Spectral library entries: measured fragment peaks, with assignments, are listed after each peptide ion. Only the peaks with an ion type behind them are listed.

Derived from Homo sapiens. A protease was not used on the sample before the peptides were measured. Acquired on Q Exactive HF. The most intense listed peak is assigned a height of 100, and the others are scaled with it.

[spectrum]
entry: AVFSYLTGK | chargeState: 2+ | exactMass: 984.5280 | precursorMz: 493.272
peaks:
72.081; 66 [V immonium]
74.060; 3 [T immonium]
84.081; 12 [K-NH3 immonium]
86.097; 100 [L/I immonium]
120.081; 50 [F immonium]
129.102; 20 [y1-H2O]
136.076; 16 [Y immonium]
143.118; 63 [a2]
147.113; 8 [y1]
171.112; 16 [b2]
204.135; 10 [y2]
207.113; 7 [FS-CO internal]
235.108; 4 [FS internal]
305.181; 19 [y3]
418.265; 8 [y4]
581.329; 6 [y5]
668.361; 10 [y6]
815.435; 11 [y7]
Assignment confidence: 0.99